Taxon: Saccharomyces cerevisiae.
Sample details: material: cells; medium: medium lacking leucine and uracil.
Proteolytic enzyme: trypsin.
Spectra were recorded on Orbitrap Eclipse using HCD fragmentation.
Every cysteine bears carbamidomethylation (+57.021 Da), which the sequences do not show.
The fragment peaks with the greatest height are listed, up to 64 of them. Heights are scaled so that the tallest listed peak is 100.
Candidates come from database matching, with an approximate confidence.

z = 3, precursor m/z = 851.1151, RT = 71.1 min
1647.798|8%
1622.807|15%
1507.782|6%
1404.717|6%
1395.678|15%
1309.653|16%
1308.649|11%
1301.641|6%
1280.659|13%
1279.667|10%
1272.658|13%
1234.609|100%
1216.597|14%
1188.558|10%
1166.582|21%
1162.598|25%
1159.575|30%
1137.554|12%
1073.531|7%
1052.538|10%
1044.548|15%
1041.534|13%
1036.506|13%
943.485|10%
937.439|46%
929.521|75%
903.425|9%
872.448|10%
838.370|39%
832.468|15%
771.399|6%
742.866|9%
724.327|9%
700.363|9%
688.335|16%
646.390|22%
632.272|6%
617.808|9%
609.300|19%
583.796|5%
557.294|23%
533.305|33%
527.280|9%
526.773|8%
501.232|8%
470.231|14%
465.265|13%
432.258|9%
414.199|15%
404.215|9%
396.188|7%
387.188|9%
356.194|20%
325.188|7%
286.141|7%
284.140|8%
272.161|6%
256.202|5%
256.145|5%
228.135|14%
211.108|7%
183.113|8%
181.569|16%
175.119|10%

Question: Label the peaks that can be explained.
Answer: 175.119 y(1) +R | 432.258 y(3) +SK[Acetyl] | 533.305 y(4) +T | 646.390 y(5) +I | 832.468 y(6) +W | 929.521 y(7) +P | 465.265 y(7)++ | 1044.548 y(8) +D | 1159.575 y(9) +D | 1272.658 y(10) +L | 1162.598 y(20)++ | 228.135 b(2) +LN | 325.188 b(3) +P | 1166.582 b(11) | 583.796 b(11)++ | 1279.667 b(12) +L | 1507.782 b(14) +LD | 1622.807 b(15) +D | 211.108 b(2)-NH3 | 1280.659 b(12) 13C

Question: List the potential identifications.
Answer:
* LNPADRPTATELLDDPWITSK[Acetyl]R - 99%